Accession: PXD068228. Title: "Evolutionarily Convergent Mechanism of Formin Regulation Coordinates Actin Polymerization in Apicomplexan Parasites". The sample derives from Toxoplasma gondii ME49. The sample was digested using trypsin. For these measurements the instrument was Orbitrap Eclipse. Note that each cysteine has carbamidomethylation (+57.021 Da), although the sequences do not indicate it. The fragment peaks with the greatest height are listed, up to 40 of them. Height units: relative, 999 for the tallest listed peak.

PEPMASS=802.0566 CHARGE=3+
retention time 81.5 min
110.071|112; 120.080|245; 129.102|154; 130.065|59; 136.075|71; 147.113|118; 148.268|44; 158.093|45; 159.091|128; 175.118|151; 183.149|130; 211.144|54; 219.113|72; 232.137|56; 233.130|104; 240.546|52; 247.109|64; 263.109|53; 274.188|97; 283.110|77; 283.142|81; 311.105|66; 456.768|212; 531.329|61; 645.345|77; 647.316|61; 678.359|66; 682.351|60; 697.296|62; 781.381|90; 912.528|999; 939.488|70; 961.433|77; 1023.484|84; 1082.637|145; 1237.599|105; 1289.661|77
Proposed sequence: M(ox)YQESYLDEFGIPANVKEVR
Probability correct: 90%
Calculated monoisotopic mass: 2403.1417 Da | Mass error: +2.6 ppm | Cleavages seen: 6 of 19 | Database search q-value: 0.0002
Annotated peaks:
mz,ion
120.080,imm(F)
136.075,imm(Y)
158.093,y1-17
175.118,y1
183.149,internal IP-28
211.144,internal IP
247.109,b2-64
274.188,y2
283.110,a2
283.142,internal PAN
311.105,b2
456.768,y8^2
531.329,y4
912.528,y8
1082.637,y10